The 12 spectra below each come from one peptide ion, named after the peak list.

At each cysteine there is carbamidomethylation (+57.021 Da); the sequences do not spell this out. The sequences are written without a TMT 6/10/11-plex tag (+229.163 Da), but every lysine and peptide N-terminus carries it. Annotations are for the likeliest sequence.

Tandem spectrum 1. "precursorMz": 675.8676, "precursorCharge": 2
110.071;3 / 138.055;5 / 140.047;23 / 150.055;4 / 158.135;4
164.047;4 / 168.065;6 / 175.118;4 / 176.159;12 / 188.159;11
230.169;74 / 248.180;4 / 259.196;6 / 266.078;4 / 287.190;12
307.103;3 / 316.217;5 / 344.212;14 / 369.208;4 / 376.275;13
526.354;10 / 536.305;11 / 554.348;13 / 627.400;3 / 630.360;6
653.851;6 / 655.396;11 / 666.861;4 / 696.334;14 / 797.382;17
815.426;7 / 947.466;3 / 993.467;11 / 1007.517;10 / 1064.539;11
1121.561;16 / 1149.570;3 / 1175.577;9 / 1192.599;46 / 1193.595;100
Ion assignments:
* 376.275 = y1 +K
* 536.305 = y2 +C
* 696.334 = y3 +C
* 797.382 = y4 +T
* 1007.517 = y6 +PL
* 1064.539 = y7 +G
* 287.190 = b1 +G
* 344.212 = b2 +G
* 554.348 = b4 +PL
* 655.396 = b5 +T
* 815.426 = b6 +C
* 259.196 = a1
* 316.217 = a2
* 526.354 = a4
* 627.400 = a5
* 666.861 = precursor-H2O++
* 230.169 = whole tag
Assignment: GGPLTCCK
Certainty: 99%
Mods: only the fixed ones | Explained intensity: 45%

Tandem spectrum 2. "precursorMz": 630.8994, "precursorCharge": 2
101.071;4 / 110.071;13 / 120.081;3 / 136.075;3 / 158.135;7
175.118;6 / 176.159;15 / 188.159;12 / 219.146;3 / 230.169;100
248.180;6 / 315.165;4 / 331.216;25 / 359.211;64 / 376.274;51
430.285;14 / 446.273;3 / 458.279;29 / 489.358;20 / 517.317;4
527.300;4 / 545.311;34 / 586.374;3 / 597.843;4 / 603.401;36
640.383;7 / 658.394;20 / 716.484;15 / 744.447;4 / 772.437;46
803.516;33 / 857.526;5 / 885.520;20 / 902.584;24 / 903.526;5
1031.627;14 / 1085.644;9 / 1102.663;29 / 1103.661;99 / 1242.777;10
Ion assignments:
* 376.274 = y1 +K
* 489.358 = y2 +I
* 603.401 = y3 +N
* 716.484 = y4 +I
* 803.516 = y5 +S
* 902.584 = y6 +V
* 359.211 = b1 +E
* 458.279 = b2 +V
* 545.311 = b3 +S
* 658.394 = b4 +I
* 772.437 = b5 +N
* 885.520 = b6 +I
* 586.374 = y3-NH3
* 527.300 = b3-H2O
* 640.383 = b4-H2O
* 331.216 = a1
* 430.285 = a2
* 517.317 = a3
* 744.447 = a5
* 857.526 = a6
* 315.165 = SIN internal
* 230.169 = whole tag
Assignment: EVSINIK
Certainty: 99%
Mods: only the fixed ones | Explained intensity: 70%

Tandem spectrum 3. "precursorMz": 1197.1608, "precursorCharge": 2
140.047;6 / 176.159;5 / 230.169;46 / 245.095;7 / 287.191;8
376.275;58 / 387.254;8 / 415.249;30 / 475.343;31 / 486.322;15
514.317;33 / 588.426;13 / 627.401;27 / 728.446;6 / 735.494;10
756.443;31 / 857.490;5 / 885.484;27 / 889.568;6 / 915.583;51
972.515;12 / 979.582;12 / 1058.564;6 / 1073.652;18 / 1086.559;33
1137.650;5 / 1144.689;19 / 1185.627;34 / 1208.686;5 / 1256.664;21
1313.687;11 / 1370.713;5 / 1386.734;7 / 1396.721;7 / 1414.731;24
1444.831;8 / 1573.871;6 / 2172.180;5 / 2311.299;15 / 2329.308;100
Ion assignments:
* 376.275 = y1 +K
* 475.343 = y2 +V
* 588.426 = y3 +I
* 735.494 = y4 +F
* 979.582 = y6 +PM[Oxidation]
* 1137.650 = y8 +GT
* 1208.686 = y9 +A
* 287.191 = b1 +G
* 415.249 = b2 +Q
* 514.317 = b3 +V
* 627.401 = b4 +L
* 756.443 = b5 +E
* 885.484 = b6 +E
* 972.515 = b7 +S
* 1086.559 = b8 +N
* 1185.627 = b9 +V
* 1256.664 = b10 +A
* 1313.687 = b11 +G
* 1414.731 = b12 +T
* 915.583 = y6-CH4SO
* 1073.652 = y8-CH4SO
* 1144.689 = y9-CH4SO
* 1444.831 = y12-CH4SO
* 1573.871 = y13-CH4SO
* 1396.721 = b12-H2O
* 387.254 = a2
* 486.322 = a3
* 728.446 = a5
* 857.490 = a6
* 1058.564 = a8
* 1386.734 = a12
* 245.095 = PM[Oxidation] internal
* 230.169 = whole tag
Assignment: GQVLEESNVAGTPM[Oxidation]FIVK
Certainty: 99%
Mods: oxidation on M14 | Explained intensity: 82%

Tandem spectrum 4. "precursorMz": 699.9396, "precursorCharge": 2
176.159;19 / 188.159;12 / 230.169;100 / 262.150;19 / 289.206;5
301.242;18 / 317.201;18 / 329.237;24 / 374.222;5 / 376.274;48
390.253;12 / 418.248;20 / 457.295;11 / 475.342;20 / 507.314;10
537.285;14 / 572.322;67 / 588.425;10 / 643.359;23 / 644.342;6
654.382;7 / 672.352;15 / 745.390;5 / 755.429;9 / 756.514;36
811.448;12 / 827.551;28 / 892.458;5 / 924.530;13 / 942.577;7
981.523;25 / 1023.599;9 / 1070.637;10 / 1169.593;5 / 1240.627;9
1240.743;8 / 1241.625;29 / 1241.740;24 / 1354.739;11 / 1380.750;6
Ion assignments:
* 376.274 = y1 +K
* 475.342 = y2 +V
* 588.425 = y3 +I
* 756.514 = y5 +PA
* 827.551 = y6 +A
* 942.577 = y7 +D
* 1070.637 = y8 +Q
* 329.237 = b1 +V
* 457.295 = b2 +Q
* 572.322 = b3 +D
* 643.359 = b4 +A
* 811.448 = b6 +PA
* 924.530 = b7 +I
* 1023.599 = b8 +V
* 301.242 = a1
* 230.169 = whole tag
Assignment: VQDAPAIVK
Certainty: 99%
Mods: only the fixed ones | Explained intensity: 59%

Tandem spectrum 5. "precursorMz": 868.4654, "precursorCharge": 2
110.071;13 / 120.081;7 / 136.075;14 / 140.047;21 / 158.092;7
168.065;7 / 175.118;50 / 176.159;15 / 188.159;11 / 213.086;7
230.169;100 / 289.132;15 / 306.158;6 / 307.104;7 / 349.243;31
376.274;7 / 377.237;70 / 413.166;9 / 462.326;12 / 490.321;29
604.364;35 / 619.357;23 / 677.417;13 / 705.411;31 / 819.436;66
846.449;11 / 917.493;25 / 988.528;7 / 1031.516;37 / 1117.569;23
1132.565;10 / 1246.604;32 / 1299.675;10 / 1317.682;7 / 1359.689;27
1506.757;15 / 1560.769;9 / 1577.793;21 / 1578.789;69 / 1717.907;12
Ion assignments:
* 175.118 = y1 +R
* 306.158 = y2 +M
* 619.357 = y5 +LSI
* 819.436 = y7 +AE
* 1031.516 = y9 +PD
* 1132.565 = y10 +T
* 1246.604 = y11 +N
* 1359.689 = y12 +I
* 377.237 = b1 +F
* 490.321 = b2 +I
* 604.364 = b3 +N
* 705.411 = b4 +T
* 917.493 = b6 +PD
* 988.528 = b7 +A
* 1117.569 = b8 +E
* 1317.682 = b10 +LS
* 158.092 = y1-NH3
* 289.132 = y2-NH3
* 1299.675 = b10-H2O
* 349.243 = a1
* 462.326 = a2
* 677.417 = a4
* 213.086 = PD internal
* 413.166 = PDAE internal
* 120.081 = imm. F
* 230.169 = whole tag
Assignment: FINTPDAELSIMR
Certainty: 99%
Mods: only the fixed ones | Explained intensity: 75%

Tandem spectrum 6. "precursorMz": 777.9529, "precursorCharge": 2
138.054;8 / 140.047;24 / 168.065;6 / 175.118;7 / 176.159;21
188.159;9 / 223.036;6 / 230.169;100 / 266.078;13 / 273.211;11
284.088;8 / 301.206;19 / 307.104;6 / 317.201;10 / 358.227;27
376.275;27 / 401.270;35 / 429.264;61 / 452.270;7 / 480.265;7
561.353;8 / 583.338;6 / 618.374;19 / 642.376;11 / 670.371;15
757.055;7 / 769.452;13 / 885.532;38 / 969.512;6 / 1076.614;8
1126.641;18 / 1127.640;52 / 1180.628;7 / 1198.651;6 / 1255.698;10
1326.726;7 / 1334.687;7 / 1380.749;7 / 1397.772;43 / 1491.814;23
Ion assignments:
* 376.275 = y1 +K
* 561.353 = y3 +GQ
* 618.374 = y4 +G
* 885.532 = y7 +PGL
* 1126.641 = y10 +PGS
* 301.206 = b1 +A
* 358.227 = b2 +G
* 429.264 = b3 +A
* 583.338 = b5 +PG
* 670.371 = b6 +S
* 273.211 = a1
* 401.270 = a3
* 642.376 = a6
* 230.169 = whole tag
Assignment: AGAPGSPGLGGQK
Certainty: 99%
Mods: only the fixed ones | Explained intensity: 55%

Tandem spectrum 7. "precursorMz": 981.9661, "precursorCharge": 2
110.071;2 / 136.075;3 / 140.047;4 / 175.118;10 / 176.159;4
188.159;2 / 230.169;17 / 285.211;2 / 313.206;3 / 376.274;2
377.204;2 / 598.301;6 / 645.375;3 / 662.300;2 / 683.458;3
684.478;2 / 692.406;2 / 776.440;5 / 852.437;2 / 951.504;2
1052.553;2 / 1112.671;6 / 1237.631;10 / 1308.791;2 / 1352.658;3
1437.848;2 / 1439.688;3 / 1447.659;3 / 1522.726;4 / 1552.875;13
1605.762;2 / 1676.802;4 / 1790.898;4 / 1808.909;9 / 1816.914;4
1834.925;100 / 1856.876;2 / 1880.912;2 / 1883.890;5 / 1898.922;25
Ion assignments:
* 175.118 = y1 +R
* 692.406 = y6
* 852.437 = y7 +C
* 951.504 = y8 +V
* 1052.553 = y9 +T
* 1237.631 = y11 +NA
* 1352.658 = y12 +D
* 1439.688 = y13 +S
* 377.204 = b1 +M[Oxidation]
* 1522.726 = y14-CH4SO
* 662.300 = b4-CH4SO
* 230.169 = whole tag
Assignment: M[Oxidation]M[Oxidation]SDNATVCGFSILR
Certainty: 90%
Mods: oxidation on M1 and oxidation on M2 | Explained intensity: 21%

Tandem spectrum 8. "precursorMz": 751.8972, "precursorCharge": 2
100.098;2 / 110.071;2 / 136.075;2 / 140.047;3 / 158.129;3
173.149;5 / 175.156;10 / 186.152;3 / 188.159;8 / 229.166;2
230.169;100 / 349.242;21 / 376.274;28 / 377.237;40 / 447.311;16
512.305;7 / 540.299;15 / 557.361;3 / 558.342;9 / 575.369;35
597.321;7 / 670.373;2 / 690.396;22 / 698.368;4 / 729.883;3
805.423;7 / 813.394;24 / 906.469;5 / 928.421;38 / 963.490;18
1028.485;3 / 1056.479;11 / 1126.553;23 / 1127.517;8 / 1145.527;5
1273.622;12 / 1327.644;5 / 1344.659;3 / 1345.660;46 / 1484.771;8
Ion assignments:
* 376.274 = y1 +K
* 447.311 = y2 +A
* 575.369 = y3 +Q
* 690.396 = y4 +D
* 805.423 = y5 +D
* 906.469 = y6 +T
* 963.490 = y7 +G
* 1126.553 = y8 +Y
* 377.237 = b1 +F
* 540.299 = b2 +Y
* 597.321 = b3 +G
* 698.368 = b4 +T
* 813.394 = b5 +D
* 928.421 = b6 +D
* 1056.479 = b7 +Q
* 1127.517 = b8 +A
* 557.361 = y3-H2O
* 558.342 = y3-NH3
* 349.242 = a1
* 512.305 = a2
* 670.373 = a4
* 1028.485 = a7
* 136.075 = imm. Y
* 230.169 = whole tag
Assignment: FYGTDDQAK
Certainty: 99%
Mods: only the fixed ones | Explained intensity: 79%

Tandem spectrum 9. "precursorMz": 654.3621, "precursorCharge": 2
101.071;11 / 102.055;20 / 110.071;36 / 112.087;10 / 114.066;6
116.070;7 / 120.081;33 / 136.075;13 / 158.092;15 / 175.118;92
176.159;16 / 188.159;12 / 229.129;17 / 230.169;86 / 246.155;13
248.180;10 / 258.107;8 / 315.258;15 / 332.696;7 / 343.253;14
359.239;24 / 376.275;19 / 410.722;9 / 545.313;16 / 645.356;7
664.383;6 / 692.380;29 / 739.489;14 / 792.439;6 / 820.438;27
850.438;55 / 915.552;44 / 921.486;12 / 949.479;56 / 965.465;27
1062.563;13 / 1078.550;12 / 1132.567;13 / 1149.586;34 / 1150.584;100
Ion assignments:
* 175.118 = y1 +R
* 246.155 = y2 +A
* 359.239 = y3 +L
* 850.438 = y7
* 965.465 = y8 +D
* 343.253 = b1 +L
* 545.313 = b3 +DS
* 692.380 = b4 +F
* 820.438 = b5 +Q
* 949.479 = b6 +E
* 1062.563 = b7 +L
* 158.092 = y1-NH3
* 229.129 = y2-NH3
* 315.258 = a1
* 664.383 = a4
* 792.439 = a5
* 921.486 = a6
* 645.356 = precursor-H2O++
* 258.107 = QE internal
* 101.071 = imm. Q
* 102.055 = imm. E
* 112.087 = imm. R-NH3
* 120.081 = imm. F
* 230.169 = whole tag
Assignment: LDSFQELAR
Certainty: 99%
Mods: only the fixed ones | Explained intensity: 63%

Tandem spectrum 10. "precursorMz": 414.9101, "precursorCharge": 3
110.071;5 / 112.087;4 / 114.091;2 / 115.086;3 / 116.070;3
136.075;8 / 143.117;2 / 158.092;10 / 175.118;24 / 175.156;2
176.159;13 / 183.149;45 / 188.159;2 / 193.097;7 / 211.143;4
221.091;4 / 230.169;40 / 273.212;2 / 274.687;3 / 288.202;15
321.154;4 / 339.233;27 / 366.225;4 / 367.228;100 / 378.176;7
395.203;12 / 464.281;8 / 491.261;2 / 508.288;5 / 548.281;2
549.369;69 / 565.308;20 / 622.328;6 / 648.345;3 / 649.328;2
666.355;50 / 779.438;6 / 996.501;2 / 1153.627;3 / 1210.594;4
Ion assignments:
* 175.118 = y1 +R
* 395.203 = y3 +GY
* 508.288 = y4 +L
* 565.308 = y5 +G
* 666.355 = y6 +T
* 779.438 = y7 +I
* 367.228 = b1 +H
* 464.281 = b2 +P
* 158.092 = y1-NH3
* 321.154 = y2-NH3
* 378.176 = y3-NH3
* 491.261 = y4-NH3
* 548.281 = y5-NH3
* 648.345 = y6-H2O
* 649.328 = y6-NH3
* 339.233 = a1
* 549.369 = a3
* 183.149 = PI-CO internal
* 193.097 = GY-CO internal
* 211.143 = PI internal
* 221.091 = GY internal
* 110.071 = imm. H
* 112.087 = imm. R-NH3
* 136.075 = imm. Y
* 230.169 = whole tag
Assignment: HPITGLGYR
Certainty: 99%
Mods: only the fixed ones | Explained intensity: 88%

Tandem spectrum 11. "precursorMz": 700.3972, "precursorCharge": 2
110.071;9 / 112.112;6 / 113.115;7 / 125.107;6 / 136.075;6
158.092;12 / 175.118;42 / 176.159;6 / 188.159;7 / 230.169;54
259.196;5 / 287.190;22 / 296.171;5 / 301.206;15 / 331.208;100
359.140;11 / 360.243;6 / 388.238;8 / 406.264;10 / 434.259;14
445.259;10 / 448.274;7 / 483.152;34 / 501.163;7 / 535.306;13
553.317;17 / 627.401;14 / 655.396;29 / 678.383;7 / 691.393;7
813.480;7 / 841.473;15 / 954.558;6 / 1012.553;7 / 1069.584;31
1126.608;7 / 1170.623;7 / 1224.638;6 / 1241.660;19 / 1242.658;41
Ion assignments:
* 175.118 = y1 +R
* 331.208 = y3 +GV
* 1012.553 = y9
* 287.190 = b1 +G
* 388.238 = b2 +T
* 445.259 = b3 +G
* 655.396 = b5 +PI
* 841.473 = b6 +W
* 954.558 = b7 +L
* 1069.584 = b8 +D
* 1126.608 = b9 +G
* 158.092 = y1-NH3
* 259.196 = a1
* 360.243 = a2
* 627.401 = a5
* 813.480 = a6
* 691.393 = precursor-H2O++
* 230.169 = whole tag
Assignment: GTGPIWLDGVR
Certainty: 99%
Mods: only the fixed ones | Explained intensity: 60%

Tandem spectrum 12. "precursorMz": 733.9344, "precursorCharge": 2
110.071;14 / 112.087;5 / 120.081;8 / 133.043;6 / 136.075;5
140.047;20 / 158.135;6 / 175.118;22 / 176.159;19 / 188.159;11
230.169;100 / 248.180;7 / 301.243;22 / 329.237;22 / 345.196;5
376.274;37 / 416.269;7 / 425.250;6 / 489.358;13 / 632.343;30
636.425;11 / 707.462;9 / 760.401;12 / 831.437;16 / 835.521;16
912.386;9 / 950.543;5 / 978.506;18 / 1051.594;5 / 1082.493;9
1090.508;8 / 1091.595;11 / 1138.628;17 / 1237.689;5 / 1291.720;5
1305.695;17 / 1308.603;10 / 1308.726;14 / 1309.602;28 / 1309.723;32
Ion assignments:
* 376.274 = y1 +K
* 489.358 = y2 +I
* 636.425 = y3 +F
* 707.462 = y4 +A
* 835.521 = y5 +Q
* 950.543 = y6 +D
* 1051.594 = y7 +T
* 1138.628 = y8 +S
* 329.237 = b1 +V
* 416.269 = b2 +S
* 632.343 = b4 +TD
* 760.401 = b5 +Q
* 831.437 = b6 +A
* 978.506 = b7 +F
* 1091.595 = b8 +I
* 301.243 = a1
* 120.081 = imm. F
* 230.169 = whole tag
Assignment: VSTDQAFIK
Certainty: 99%
Mods: only the fixed ones | Explained intensity: 58%

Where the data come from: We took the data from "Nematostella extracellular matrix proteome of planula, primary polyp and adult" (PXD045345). In terms of species, the sample is from Nematostella vectensis. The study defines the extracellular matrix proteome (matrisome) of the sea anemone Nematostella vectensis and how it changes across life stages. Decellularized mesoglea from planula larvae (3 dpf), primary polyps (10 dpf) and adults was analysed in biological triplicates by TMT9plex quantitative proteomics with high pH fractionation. Proteins were subjected to digestion with trypsin. Analysis was carried out on Q Exactive.